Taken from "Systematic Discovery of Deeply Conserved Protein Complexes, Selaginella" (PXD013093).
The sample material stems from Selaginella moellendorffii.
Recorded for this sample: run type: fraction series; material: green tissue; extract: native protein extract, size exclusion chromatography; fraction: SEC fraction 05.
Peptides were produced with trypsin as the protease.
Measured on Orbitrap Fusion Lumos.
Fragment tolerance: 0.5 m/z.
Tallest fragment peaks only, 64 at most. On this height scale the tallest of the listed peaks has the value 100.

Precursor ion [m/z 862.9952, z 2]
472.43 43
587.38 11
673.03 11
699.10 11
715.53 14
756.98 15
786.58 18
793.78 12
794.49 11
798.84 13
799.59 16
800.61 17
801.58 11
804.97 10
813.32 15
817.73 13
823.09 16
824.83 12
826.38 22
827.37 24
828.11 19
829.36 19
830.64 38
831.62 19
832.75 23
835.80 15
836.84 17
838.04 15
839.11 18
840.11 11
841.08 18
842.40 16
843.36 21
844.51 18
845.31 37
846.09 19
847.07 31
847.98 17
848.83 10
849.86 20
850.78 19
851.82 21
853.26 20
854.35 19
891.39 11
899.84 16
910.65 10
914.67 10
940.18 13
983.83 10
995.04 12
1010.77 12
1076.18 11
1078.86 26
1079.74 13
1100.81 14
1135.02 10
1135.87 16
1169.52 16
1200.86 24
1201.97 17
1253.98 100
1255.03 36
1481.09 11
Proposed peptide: LIQAVTEALAKDPEVK - 90%
Elemental formula: C77H133N19O25 | Error: +2.2 ppm | Share of listed intensity explained: 25% | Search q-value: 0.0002 | Protein's organism: Selaginella moellendorffii | Residues whose order the peaks leave open: L1-V5, T6-A8, P13-K16
Fragment matches: y(4) = 472.43 | y(5) = 587.38 | y(6) = 715.53 | y(7) = 786.58 | y(8) = 899.84 | b(10) = 1010.77 | y(11) = 1200.86 | y(11) isotope = 1201.97 | b(12) = 1253.98 | b(12) isotope = 1255.03